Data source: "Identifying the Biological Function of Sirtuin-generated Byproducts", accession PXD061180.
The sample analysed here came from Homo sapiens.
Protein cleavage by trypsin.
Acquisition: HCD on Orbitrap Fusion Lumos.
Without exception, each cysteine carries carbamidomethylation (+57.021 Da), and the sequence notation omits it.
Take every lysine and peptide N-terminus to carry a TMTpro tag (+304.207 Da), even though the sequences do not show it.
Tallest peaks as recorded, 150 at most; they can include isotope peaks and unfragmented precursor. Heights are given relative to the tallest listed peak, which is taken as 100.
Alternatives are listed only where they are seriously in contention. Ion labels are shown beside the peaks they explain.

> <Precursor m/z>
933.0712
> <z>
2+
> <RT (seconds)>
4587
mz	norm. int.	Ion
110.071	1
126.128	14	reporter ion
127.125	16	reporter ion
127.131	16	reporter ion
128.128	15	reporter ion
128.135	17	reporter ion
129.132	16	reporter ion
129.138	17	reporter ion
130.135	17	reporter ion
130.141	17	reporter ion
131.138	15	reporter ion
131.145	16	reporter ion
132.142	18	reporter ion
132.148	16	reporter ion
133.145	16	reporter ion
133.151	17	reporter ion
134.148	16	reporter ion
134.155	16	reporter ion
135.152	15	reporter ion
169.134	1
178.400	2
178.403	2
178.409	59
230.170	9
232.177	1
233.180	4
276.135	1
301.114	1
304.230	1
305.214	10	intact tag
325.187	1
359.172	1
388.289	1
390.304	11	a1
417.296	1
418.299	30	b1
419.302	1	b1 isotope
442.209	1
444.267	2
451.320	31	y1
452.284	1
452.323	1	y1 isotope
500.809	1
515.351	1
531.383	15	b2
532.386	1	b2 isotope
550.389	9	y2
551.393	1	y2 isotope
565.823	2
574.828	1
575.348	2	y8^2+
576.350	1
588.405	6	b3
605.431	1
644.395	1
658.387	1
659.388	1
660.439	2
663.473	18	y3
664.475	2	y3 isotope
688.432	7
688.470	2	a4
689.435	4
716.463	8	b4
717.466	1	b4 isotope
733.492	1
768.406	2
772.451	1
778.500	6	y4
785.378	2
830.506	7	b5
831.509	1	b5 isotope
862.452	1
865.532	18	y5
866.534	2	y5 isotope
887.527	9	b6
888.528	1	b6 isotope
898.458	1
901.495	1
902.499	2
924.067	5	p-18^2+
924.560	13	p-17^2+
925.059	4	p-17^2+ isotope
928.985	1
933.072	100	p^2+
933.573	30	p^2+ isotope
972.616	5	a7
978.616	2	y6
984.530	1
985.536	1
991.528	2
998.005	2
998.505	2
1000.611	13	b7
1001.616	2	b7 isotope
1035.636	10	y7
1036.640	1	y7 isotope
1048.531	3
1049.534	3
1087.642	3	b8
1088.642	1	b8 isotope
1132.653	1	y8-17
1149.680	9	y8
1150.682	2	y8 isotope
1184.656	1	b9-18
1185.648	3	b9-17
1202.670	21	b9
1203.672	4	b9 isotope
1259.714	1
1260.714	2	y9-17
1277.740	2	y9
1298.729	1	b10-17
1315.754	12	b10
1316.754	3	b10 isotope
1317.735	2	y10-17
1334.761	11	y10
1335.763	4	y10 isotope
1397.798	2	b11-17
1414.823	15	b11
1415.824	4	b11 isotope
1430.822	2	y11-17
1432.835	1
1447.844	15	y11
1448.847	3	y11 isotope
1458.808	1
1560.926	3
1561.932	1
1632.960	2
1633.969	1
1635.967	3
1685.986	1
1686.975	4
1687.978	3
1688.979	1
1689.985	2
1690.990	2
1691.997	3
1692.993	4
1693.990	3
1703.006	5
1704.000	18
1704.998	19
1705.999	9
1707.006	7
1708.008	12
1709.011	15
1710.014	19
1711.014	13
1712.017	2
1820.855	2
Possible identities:
- ILGQNGISDLVK, 0.99
Modifications: only the fixed ones; Elemental formula: C71[13C]14H147N17[15N]4O24; Theoretical neutral mass: 1864.1279 Da; Precursor mass error: -0.0 ppm; Share of listed intensity explained: 73%; Bonds covered: 11 of 11; Protein: L-lactate dehydrogenase A chain (LDHA, P00338); Measured neutral mass: 1864.128 Da; Order not shown by the fragments: none